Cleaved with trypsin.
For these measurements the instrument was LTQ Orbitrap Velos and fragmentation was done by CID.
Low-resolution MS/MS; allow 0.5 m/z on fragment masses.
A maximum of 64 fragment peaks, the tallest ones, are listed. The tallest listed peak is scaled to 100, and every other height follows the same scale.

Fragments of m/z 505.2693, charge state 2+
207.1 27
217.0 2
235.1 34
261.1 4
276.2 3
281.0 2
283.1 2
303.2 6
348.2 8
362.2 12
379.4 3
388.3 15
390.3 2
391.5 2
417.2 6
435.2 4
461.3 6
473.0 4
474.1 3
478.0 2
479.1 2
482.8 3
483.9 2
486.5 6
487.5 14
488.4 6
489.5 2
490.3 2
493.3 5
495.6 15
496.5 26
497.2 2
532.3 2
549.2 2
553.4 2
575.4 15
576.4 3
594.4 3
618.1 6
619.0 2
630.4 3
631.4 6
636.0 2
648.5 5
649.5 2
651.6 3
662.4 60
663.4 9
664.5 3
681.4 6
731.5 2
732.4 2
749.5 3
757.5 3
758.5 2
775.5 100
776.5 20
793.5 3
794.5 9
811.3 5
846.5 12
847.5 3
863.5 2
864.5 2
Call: YALSNVTNK
Chance of being right: 0.99
Modifications: none | Chemical formula: C44H72N12O15 | Monoisotopic mass: 1008.5240 Da | Share of listed intensity explained: 74% | Bonds covered: 8 of 8 | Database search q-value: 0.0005 | Residues the ladder does not order: none
Annotation: a2 207.1 | b2-18 217.0 | b2 235.1 | y2 261.1 | b3 348.2 | y3 362.2 | y7(2+) 388.3 | b4-18 417.2 | b4 435.2 | y4 461.3 | precursor-18(2+) 496.5 | b5 549.2 | y5 575.4 | y5 isotope 576.4 | b6-18 630.4 | b6-17 631.4 | b6 648.5 | b6 isotope 649.5 | y6 662.4 | y6 isotope 663.4 | b7-17 732.4 | b7 749.5 | y7-18 757.5 | y7 775.5 | y7 isotope 776.5 | y8 846.5 | y8 isotope 847.5 | b8 863.5